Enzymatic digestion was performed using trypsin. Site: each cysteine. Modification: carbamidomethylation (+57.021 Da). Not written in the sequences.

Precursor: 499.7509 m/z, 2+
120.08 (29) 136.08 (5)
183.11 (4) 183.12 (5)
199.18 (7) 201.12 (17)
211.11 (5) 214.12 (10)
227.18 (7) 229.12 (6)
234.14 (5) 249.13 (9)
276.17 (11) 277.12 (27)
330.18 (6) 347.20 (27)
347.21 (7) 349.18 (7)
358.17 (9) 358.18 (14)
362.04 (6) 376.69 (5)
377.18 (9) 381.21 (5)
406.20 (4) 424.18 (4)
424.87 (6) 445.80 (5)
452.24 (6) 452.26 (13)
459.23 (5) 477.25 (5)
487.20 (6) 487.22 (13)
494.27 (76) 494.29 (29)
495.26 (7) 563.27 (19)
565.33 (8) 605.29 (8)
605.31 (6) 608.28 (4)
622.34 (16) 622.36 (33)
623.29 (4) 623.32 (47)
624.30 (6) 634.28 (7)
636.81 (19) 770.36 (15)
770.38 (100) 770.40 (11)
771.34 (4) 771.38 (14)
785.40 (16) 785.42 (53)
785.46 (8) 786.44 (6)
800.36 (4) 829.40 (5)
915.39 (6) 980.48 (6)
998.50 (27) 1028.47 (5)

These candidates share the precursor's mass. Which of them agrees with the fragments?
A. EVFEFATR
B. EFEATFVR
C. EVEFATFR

Chosen: A (EVFEFATR). How many b and y ions match? 6 for A, 1 for B and 4 for C.

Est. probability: 0.99
Interpreted peaks:
- 120.08: Imm-F
- 201.12: a(2)
- 211.11: b(2)-H2O
- 229.12: b(2)
- 276.17: y(2)
- 277.12: int. FE
- 330.18: y(3)-NH3
- 347.20: y(3)
- 358.18: b(3)-H2O
- 376.69: y(6)-H2O++
- 377.18: y(6)-NH3++
- 477.25: y(4)-NH3
- 487.22: b(4)-H2O
- 494.27: y(4)
- 605.31: y(5)-H2O
- 623.32: y(5)
- 634.28: b(5)-H2O
- 770.38: y(6)
- 998.50: parent